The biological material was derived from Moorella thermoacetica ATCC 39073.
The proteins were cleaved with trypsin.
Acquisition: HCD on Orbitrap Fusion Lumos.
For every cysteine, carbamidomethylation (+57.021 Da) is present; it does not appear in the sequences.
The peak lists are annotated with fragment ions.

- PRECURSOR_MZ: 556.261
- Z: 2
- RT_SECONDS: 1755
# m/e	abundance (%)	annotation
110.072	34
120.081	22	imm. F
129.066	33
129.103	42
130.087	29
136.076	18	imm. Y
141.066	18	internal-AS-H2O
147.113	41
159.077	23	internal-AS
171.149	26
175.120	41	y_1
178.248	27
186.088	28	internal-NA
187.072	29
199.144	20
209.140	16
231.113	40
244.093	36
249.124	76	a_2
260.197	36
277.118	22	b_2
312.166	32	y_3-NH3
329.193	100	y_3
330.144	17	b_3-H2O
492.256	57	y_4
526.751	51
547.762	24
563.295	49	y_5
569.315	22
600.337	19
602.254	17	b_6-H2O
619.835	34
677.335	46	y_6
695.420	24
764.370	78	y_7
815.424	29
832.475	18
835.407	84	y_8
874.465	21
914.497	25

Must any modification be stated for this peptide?
No.

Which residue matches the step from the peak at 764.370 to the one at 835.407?
A difference of 71.037 is observed; it matches alanine (A), residue mass 71.037.

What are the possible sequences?
1) EFASNAYPGR	very high